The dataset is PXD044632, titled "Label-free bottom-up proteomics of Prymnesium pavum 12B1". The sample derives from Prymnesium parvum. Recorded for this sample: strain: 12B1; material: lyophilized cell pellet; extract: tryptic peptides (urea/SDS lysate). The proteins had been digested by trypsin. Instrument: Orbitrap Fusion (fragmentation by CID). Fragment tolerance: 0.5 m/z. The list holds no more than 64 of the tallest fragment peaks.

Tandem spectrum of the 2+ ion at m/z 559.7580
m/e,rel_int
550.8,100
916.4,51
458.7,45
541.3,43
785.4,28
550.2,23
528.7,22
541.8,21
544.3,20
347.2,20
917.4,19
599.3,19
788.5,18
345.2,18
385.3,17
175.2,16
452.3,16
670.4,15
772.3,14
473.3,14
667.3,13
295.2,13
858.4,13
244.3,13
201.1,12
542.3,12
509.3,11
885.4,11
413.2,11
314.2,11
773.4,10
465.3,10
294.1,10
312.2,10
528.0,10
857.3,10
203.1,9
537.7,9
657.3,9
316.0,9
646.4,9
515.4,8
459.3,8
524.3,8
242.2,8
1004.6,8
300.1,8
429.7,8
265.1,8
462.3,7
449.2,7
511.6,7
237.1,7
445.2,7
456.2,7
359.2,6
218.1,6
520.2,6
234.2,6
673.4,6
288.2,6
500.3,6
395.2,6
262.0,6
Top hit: TTMDAHDLSK [99%]
PTMs: none; Elemental formula: C45H75N13O18S; Matched intensity: 46%; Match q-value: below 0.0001; Organism: Prymnesium parvum; Observed mass: 1117.501 Da
What each peak is:
550.8 → parent-H2O²⁺
916.4 → y8
458.7 → y8²⁺
785.4 → y7
347.2 → y3
917.4 → y8 iso1
599.3 → y5
175.2 → a2
670.4 → y6
772.3 → b7
509.3 → y9²⁺
885.4 → b8
857.3 → a8
203.1 → b2
657.3 → b6
316.0 → b3-H2O
462.3 → y4
449.2 → b4
445.2 → y4-NH3
520.2 → b5
234.2 → y2
500.3 → y9-H2O²⁺